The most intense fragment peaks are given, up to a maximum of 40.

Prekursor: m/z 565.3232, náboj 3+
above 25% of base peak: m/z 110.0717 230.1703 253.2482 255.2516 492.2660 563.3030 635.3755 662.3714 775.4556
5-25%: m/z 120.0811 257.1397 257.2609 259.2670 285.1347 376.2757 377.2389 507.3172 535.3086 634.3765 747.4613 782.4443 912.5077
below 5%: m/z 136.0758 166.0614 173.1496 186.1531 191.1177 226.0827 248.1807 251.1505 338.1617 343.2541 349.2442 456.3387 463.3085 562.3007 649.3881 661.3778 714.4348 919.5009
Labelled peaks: immonium H (110.0717); immonium F (120.0811); whole tag (230.1703); int(IH) (251.1505); int(HF-CO) (257.1397); int(HF) (285.1347); a(1) (349.2442); y(1) (376.2757); b(1) (377.2389); b(2) (492.2660); y(2) (507.3172); a(3) (535.3086); b(3) (563.3030); a(4) (634.3765); y(4) (635.3755); b(4) (662.3714); a(5) (747.4613); b(5) (775.4556); y(5) (782.4443); b(6) (912.5077); y(6) (919.5009)
Potential peptides:
- [TMT6plex]-FDAVIHFAGMK[TMT6plex]: 0.99
Modifications: a TMT 6/10/11-plex tag on the N-terminus and a TMT 6/10/11-plex tag on K11
Precursor mass error: +3.0 ppm
Intensity explained: 76%
Bond coverage: 9 of 10
From protein: UDP-glucose 4-epimerase (KIW84_025439, A0A9D5BDK5)
Location: 120-130
Observed mass: 1692.948 Da
Order taken from the database: A8-G9

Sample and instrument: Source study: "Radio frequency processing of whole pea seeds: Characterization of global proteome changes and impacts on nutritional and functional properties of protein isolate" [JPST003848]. The specimen is from Lathyrus oleraceus subsp. oleraceus. The peptides come from proteins digested with trypsin. What were the spectra measured on? Q Exactive.